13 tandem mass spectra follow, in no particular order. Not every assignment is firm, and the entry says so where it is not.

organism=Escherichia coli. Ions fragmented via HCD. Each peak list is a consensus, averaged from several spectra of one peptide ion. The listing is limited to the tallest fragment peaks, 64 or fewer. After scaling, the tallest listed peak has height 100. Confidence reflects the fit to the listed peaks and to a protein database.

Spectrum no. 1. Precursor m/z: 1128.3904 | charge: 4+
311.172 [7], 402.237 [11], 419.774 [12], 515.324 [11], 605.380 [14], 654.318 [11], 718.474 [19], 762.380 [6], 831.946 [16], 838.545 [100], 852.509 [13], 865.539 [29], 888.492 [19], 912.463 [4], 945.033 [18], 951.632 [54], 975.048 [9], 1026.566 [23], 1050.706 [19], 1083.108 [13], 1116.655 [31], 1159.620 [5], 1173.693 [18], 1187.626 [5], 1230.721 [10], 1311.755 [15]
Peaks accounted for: 402.237 y4, 515.324 y5 +L, 838.545 y8 +PLI, 419.774 y8^2+, 951.632 y9 +L, 1050.706 y10 +V, 852.509 y16^2+, 1173.693 y22^2+, 1311.755 y24^2+ +YL, 605.380 b6, 718.474 b7 +I, 865.539 b8 +F, 831.946 b17^2+, 888.492 b18^2+ +L, 945.033 b19^2+ +L, 1026.566 b20^2+ +Y, 1083.108 b21^2+ +L, 311.172 int(PGGV), 654.318 int(PANKDQ)
Rank 1: IAHGIIIFPGGVGTAEELLYLLGILMN(+0.98)PANKDQVLPLILTGPK
Confidence in the match: 0.80
Lower-ranked matches: IAHGIIIFPGGVGTAEELLYLLGILMNPAN(+0.98)KDQVLPLILTGPK, 0.05
These differ only in where the modification sits.

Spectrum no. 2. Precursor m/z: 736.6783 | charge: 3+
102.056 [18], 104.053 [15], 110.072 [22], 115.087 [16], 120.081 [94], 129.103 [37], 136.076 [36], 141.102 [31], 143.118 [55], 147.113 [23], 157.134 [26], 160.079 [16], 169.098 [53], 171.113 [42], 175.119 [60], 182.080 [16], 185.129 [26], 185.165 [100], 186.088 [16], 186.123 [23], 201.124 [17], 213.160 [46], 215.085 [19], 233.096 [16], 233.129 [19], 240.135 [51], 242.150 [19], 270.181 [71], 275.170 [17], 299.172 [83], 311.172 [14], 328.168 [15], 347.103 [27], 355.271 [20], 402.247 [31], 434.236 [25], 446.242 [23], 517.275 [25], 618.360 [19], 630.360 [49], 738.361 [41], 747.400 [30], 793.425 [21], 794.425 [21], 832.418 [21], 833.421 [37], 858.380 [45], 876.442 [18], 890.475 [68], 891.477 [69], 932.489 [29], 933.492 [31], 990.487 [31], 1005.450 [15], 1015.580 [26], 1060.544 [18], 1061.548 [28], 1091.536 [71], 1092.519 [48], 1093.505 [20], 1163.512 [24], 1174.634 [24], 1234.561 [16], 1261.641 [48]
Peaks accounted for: 175.119 y1 +R, 402.247 y3 +QV, 517.275 y4 +D, 630.360 y5 +L, 793.425 y6 +Y, 890.475 y7 +P, 185.129 b2 +IA, 299.172 b3 +N, 157.134 a2, 102.056 imm(E), 120.081 imm(F), 136.076 imm(Y), 794.425 y6 isotope, 891.477 y7 isotope
Rank 1: IANVN(+0.98)EDGFENNPYLDQVR
Confidence in the match: 0.40
Lower-ranked matches: IANVNEDGFEN(+0.98)NPYLDQVR, 0.25; IANVNEDGFENN(+0.98)PYLDQVR, 0.25
These differ only in where the modification sits.

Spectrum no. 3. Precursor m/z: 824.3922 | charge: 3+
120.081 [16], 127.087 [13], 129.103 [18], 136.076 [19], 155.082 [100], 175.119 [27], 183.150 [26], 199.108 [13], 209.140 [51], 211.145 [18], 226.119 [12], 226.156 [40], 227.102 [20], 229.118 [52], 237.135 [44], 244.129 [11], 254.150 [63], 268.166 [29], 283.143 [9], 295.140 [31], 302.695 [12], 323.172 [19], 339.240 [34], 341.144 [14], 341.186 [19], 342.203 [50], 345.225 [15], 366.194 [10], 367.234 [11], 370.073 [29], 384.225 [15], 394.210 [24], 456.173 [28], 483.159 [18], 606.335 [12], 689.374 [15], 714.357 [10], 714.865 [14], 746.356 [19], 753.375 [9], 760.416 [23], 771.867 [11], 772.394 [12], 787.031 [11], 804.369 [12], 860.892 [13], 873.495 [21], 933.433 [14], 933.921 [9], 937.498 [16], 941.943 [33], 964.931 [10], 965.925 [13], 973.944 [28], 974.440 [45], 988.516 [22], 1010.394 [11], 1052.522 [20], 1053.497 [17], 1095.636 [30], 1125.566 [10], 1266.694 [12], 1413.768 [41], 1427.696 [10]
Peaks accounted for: 175.119 y1 +R, 345.225 y3 +GI, 606.335 y5 +NF, 753.375 y6 +M(+15.99), 937.498 y8 +LA, 1052.522 y9 +D, 746.356 y14^2+, 860.892 y16^2+ +NN(+0.98), 973.944 y18^2+ +PE, 211.145 b2 +IP, 268.166 b3 +G, 367.234 b4 +V, 689.374 y6-CH4SO, 760.416 y7-CH4SO, 873.495 y8-CH4SO, 988.516 y9-CH4SO, 1427.696 y14-CH4SO, 714.357 y14-CH4SO^2+, 941.943 y18-CH4SO^2+, 964.931 y18-H2O^2+, 183.150 a2, 339.240 a4, 120.081 imm(F), 714.865 y14-CH4SO^2+ isotope, 974.440 y18^2+ isotope
Rank 1: IPGVSAPENN(+0.98)GTGSHDLAM(+15.99)NFGIR
Confidence in the match: 0.85
Lower-ranked matches: IPGVSAPEN(+0.98)NGTGSHDLAM(+15.99)NFGIR, 0.15
These differ only in where the modification sits.
Calculated monoisotopic mass: 2470.1547 Da

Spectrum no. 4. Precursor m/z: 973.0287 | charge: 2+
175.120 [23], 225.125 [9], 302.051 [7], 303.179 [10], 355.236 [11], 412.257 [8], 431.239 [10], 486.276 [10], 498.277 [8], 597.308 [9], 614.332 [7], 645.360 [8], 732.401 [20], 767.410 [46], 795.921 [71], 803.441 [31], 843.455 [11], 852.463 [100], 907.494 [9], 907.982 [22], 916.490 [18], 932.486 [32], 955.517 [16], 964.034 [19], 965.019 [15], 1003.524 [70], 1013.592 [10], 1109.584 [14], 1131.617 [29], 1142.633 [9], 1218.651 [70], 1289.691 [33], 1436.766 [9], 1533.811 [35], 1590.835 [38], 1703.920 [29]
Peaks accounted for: 175.120 y1 +R, 303.179 y2 +Q, 431.239 y3 +Q, 732.401 y6 +STL, 803.441 y7 +A, 932.486 y8 +E, 1003.524 y9 +A, 1131.617 y10 +K, 1218.651 y11 +S, 1289.691 y12 +A, 1436.766 y13 +F, 1533.811 y14 +P, 767.410 y14^2+, 1590.835 y15 +G, 795.921 y15^2+, 1703.920 y16 +L, 852.463 y16^2+, 916.490 y17^2+ +Q, 355.236 b3 +IQL, 412.257 b4 +G, 1013.592 b10, 1142.633 b11 +E, 843.455 y16-H2O^2+, 907.494 y17-H2O^2+, 907.982 y17-NH3^2+, 225.125 b2-NH3, 964.034 precursor-H2O^2+
Rank 1: IQLGPFASKAEASTLQQR
Confidence in the match: 0.99
Calculated monoisotopic mass: 1944.0429 Da

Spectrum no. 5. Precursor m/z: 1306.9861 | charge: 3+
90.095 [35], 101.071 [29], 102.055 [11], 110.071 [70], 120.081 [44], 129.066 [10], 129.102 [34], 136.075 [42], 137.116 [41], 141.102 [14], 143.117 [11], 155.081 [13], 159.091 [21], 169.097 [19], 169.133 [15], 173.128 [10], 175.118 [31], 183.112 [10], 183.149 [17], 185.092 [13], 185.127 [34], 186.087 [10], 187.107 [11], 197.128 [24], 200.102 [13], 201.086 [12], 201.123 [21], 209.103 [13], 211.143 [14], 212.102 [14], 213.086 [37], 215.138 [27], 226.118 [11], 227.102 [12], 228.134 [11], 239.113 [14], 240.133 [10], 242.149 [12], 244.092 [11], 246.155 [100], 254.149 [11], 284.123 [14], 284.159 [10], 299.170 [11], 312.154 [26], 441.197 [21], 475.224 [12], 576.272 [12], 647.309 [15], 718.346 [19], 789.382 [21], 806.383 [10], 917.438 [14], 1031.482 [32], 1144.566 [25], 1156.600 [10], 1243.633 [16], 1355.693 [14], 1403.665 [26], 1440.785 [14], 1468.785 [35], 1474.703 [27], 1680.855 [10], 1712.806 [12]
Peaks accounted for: 175.118 y1 +R, 246.155 y2 +A, 475.224 y5 +GGD, 576.272 y6 +T, 647.309 y7 +A, 718.346 y8 +A, 789.382 y9 +A, 917.438 y10 +Q, 1031.482 y11 +N, 1144.566 y12 +I, 1243.633 y13 +V, 1403.665 y14 +C(+57.02), 1474.703 y15 +A, 806.383 y16^2+ +H, 1712.806 y17 +T, 1156.600 b10, 1355.693 b12 +QA, 1468.785 b13 +L, 1680.855 b15 +PD, 215.138 a2, 1440.785 a13, 173.128 int(VT-CO), 183.112 int(VT-H2O), 183.149 int(LP-CO), 185.092 int(PD-CO), 185.127 int(AL), 200.102 int(QA), 201.123 int(VT), 209.103 int(HA), 211.143 int(LP), 213.086 int(PD), 228.134 int(IN), 239.113 int(TH), 244.092 int(GDA), 299.170 int(QAV), 312.154 int(PDV), 441.197 int(PDVE), 101.071 imm(Q), 102.055 imm(E), 110.071 imm(H)
Rank 1: IELGEIDRVMQALPDVEQAVTHAC(+57.02)VINQAAATGGDAR
Confidence in the match: 0.99
Calculated monoisotopic mass: 3917.9364 Da

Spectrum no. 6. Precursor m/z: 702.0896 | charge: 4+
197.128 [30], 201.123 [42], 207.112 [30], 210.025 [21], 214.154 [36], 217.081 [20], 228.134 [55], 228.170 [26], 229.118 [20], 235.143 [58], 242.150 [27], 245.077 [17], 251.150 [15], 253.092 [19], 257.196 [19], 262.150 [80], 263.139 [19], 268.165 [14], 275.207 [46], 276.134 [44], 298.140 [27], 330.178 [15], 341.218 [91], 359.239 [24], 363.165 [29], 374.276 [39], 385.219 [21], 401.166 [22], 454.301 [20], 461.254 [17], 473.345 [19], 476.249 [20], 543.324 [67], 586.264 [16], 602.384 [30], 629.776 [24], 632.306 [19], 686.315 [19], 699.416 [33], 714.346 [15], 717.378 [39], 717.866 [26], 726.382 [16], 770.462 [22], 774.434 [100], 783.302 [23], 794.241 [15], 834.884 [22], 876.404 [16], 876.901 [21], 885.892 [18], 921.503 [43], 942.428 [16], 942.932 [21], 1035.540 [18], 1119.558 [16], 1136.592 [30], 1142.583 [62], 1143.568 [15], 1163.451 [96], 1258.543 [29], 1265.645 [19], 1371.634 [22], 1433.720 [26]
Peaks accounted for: 275.207 y2 +KK, 374.276 y3 +V, 473.345 y4 +V, 602.384 y5 +E, 774.434 y7 +GD, 921.503 y8 +F, 461.254 y8^2+, 717.866 y13^2+, 201.123 b2 +IS, 476.249 b4 +FQ, 726.382 b6 +IH, 1119.558 b9 +TYE, 1371.634 b11 +HD, 686.315 b11^2+, 834.884 b14^2+ +PAE, 942.932 b16^2+ +TN(+0.98), 257.196 y2-H2O, 330.178 b3-H2O, 876.404 b15-H2O^2+, 876.901 b15-NH3^2+, 298.140 int(PAE), 363.165 int(SFQ), 401.166 int(GDEV)
Rank 1: ISFQIHTYEHDPAETN(+0.98)FGDEVVKK
Confidence in the match: 0.98
Calculated monoisotopic mass: 2804.3293 Da

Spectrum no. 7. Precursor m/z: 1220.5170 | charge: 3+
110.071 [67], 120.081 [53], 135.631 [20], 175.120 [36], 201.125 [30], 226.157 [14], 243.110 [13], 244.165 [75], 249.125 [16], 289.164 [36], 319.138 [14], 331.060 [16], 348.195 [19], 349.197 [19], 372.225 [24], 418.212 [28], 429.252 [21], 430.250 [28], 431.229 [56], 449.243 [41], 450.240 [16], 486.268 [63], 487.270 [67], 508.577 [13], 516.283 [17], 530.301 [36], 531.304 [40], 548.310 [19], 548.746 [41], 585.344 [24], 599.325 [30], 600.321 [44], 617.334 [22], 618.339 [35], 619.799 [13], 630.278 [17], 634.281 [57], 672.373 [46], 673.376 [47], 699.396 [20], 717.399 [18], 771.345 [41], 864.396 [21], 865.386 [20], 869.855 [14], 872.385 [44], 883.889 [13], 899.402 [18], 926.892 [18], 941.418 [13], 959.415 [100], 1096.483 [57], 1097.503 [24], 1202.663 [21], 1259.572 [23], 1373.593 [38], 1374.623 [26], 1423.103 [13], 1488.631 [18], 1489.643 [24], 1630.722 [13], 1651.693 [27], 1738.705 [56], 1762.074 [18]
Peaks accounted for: 175.120 y1 +R, 289.164 y2 +N, 418.212 y3 +E, 634.281 y5 +SE, 771.345 y6 +H, 872.385 y7 +T, 959.415 y8 +S, 1096.483 y9 +H, 548.746 y9^2+, 1259.572 y10 +Y, 630.278 y10^2+, 1373.593 y11 +N, 1488.631 y12 +D, 1651.693 y13 +Y, 1738.705 y14 +S, 869.855 y14^2+, 941.418 y8-H2O, 864.396 b8-CH4SO, 1630.722 b15-CH4SO, 319.138 int(GFN), 110.071 imm(H), 120.081 imm(F), 865.386 b8-CH4SO isotope, 1097.503 y9 isotope, 1489.643 y12 isotope
Rank 1: IGEM(+15.99)SQEHQTDFAGFNISYDNYHSTHSEENR
Confidence in the match: 0.90
Calculated monoisotopic mass: 3658.5291 Da

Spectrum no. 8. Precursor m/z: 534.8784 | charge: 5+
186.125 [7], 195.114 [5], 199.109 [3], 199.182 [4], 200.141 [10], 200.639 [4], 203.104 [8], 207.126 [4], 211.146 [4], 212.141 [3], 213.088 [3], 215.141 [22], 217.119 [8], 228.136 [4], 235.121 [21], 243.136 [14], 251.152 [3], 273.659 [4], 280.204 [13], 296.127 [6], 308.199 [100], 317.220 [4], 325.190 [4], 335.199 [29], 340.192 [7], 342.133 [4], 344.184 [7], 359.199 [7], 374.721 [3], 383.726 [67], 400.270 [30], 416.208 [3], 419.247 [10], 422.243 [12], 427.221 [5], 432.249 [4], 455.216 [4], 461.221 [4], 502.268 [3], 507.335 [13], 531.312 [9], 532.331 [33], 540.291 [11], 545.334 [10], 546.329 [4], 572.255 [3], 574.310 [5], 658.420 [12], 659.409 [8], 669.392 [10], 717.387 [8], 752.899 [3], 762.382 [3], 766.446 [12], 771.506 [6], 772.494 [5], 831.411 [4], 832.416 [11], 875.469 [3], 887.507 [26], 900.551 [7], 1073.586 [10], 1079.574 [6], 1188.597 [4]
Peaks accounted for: 419.247 y3 +MLR, 532.331 y4 +L, 669.392 y5 +H, 335.199 y5^2+, 766.446 y6 +P, 383.726 y6^2+, 1079.574 y9 +PTD, 540.291 y9^2+, 243.136 b2 +IE, 344.184 b3 +T, 455.216 b4-H2O, 215.141 a2, 427.221 int(LPTD)
Rank 1: IETELMGKFDEGKLPTDPHLMLR
Confidence in the match: 0.90
Calculated monoisotopic mass: 2669.3557 Da

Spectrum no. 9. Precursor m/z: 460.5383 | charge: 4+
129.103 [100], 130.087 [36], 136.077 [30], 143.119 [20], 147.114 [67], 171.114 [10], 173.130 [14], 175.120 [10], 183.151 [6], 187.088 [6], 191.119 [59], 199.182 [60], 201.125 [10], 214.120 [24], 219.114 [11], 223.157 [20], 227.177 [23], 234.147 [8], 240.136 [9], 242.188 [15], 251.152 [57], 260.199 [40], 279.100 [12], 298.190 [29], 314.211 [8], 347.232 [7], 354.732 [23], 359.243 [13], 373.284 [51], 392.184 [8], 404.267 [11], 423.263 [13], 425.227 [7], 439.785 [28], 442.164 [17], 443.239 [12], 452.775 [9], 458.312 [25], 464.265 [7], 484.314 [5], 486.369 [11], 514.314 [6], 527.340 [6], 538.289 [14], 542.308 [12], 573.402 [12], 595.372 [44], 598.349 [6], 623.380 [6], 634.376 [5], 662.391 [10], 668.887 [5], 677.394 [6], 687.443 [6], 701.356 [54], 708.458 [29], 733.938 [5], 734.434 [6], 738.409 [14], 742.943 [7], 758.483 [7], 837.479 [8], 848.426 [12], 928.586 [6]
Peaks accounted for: 147.114 y1 +K, 260.199 y2 +I, 373.284 y3 +L, 486.369 y4 +I, 573.402 y5 +S, 687.443 y6 +N, 758.483 y7 +A, 928.586 y9 +GI, 742.943 y14^2+, 227.177 b2 +IL, 484.314 b4 +KE, 677.394 b13^2+, 733.938 b14^2+ +I, 129.103 y1-H2O, 130.087 y1-NH3, 242.188 y2-H2O, 734.434 y14-NH3^2+, 234.147 b4-NH3^2+, 668.887 b13-NH3^2+, 199.182 a2, 314.211 int(SIL)
Rank 1: ILKEGIEKGIANSILIK
Confidence in the match: 0.99
Calculated monoisotopic mass: 1838.1241 Da

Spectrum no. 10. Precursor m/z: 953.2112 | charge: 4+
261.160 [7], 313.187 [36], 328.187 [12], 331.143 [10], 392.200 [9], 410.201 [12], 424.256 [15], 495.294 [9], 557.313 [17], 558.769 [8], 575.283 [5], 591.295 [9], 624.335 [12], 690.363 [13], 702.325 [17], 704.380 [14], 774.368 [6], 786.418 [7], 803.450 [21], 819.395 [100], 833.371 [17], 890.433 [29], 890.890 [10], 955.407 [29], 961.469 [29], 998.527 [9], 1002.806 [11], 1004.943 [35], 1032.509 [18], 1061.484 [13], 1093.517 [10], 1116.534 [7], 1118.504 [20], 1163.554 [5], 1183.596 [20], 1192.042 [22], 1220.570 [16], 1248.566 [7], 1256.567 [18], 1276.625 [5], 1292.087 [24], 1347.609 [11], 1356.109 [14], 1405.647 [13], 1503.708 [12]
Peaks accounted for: 774.368 y8, 1116.534 y11 +RGE, 558.769 y11^2+, 702.325 y14^2+ +ATD, 833.371 y16^2+ +FD, 890.890 y17^2+ +D, 955.407 y18^2+ +E, 1004.943 y19^2+ +V, 1061.484 y20^2+ +L, 1118.504 y21^2+ +N, 1192.042 y22^2+ +F, 1256.567 y23^2+ +E, 1292.087 y24^2+ +A, 313.187 b3 +IAQ, 557.313 b5 +MI, 704.380 b6 +F, 803.450 b7 +V, 1347.609 y25-H2O^2+, 786.418 b7-NH3, 261.160 int(IF), 328.187 int(VVQ(+0.98)), 331.143 int(AQM), 392.200 int(MIF)
Rank 1: IAQMIFVPVVQ(+0.98)AEFNLVEDFDATDRGEGGFGHSGR
Confidence in the match: 0.80
Lower-ranked matches: IAQMIFVPVVQAEFN(+0.98)LVEDFDATDRGEGGFGHSGR, 0.10
These differ only in where the modification sits.

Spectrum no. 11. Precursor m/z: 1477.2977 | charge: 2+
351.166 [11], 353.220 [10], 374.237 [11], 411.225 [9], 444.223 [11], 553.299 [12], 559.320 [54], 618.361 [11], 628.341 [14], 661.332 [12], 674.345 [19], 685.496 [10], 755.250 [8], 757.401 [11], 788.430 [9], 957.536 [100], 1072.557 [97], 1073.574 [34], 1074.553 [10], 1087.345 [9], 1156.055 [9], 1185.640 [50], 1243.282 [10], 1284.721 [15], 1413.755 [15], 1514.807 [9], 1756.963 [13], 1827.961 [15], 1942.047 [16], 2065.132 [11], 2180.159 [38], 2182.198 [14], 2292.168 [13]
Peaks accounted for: 374.237 y3 +NLK, 559.320 y5 +GQ, 674.345 y6 +D, 957.536 y9 +GLL, 1072.557 y10 +N(+0.98), 1185.640 y11 +L, 1284.721 y12 +V, 1413.755 y13 +E, 1514.807 y14 +T, 1756.963 y16 +EL, 1827.961 y17 +A, 2180.159 y21, 2065.132 y20-H2O, 628.341 b7-H2O, 757.401 b8-NH3, 353.220 int(PAAL), 553.299 int(PAALAE), 1073.574 y10 isotope
Rank 1: IATFGGVQPAALAELTEVLN(+0.98)GLLDGQNLK
Confidence in the match: 0.90
Calculated monoisotopic mass: 2952.5808 Da

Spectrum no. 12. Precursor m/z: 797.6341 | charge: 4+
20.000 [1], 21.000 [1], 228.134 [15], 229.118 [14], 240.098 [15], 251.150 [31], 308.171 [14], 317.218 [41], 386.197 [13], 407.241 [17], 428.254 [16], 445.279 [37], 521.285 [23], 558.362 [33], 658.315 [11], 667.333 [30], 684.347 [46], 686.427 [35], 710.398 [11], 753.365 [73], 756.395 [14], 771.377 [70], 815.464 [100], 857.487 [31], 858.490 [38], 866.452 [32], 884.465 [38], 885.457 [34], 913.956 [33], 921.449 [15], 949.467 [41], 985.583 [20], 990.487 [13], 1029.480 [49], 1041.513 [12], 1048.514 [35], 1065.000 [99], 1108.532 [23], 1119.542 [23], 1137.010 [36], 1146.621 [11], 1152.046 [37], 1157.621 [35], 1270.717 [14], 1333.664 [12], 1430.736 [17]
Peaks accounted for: 317.218 y3 +LGK, 445.279 y4 +Q, 558.362 y5 +I, 686.427 y6 +Q, 815.464 y7 +E, 985.583 y9 +AV, 1157.621 y11 +GN(+0.98), 1270.717 y12 +I, 1430.736 y13 +C(+57.02), 913.956 y17^2+, 949.467 y18^2+ +A, 1029.480 y19^2+ +C(+57.02), 1065.000 y20^2+ +A, 1108.532 y21^2+ +S, 1152.046 y22^2+ +S, 1333.664 y25^2+ +YSI, 251.150 b2 +IH, 308.171 b3 +G, 407.241 b4 +V, 885.457 b8, 428.254 y4-NH3, 667.333 b6-H2O, 1041.513 b10-H2O, 229.118 int(VE)
Rank 1: IHGVN(+0.98)YSISSAC(+57.02)ATSAHC(+57.02)IGN(+0.98)AVEQIQLGK
Confidence in the match: 0.99
Calculated monoisotopic mass: 3186.5074 Da

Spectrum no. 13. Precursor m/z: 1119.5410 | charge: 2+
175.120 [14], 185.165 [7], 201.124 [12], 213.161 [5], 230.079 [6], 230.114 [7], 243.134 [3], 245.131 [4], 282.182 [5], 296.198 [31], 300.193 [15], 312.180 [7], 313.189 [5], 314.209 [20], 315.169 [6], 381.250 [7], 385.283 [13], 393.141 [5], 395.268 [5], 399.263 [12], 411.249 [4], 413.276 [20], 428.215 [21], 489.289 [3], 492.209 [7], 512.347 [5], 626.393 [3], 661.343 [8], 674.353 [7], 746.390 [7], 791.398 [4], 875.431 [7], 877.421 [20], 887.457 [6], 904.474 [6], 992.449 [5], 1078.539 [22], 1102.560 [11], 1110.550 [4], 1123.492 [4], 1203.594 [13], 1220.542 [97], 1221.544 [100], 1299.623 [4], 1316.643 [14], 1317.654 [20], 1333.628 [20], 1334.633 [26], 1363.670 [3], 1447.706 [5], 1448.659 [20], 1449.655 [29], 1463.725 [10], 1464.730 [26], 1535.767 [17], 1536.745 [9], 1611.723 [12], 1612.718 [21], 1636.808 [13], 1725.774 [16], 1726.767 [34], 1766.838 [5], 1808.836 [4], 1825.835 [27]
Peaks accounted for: 175.120 y1 +R, 312.180 y2 +H, 411.249 y3 +V, 661.343 y5 +SY, 877.421 y7 +SE, 992.449 y8 +D, 1123.492 y9 +M, 1220.542 y10 +P, 1333.628 y11 +I, 1611.723 y13 +YD, 201.124 b2 +IS, 314.209 b3 +L, 413.276 b4 +V, 512.347 b5 +V, 296.198 b3-H2O, 395.268 b4-H2O, 887.457 b8-H2O, 385.283 a4, 1110.550 precursor-H2O^2+, 185.165 int(LV-CO), 213.161 int(LV), 282.182 int(SLV-H2O), 300.193 int(SLV), 399.263 int(SLVV), 1221.544 y10 isotope, 1334.633 y11 isotope, 1612.718 y13 isotope
Rank 1: ISLVVN(+0.98)YDIPMDSESYVHR
Confidence in the match: 0.99
Calculated monoisotopic mass: 2237.0674 Da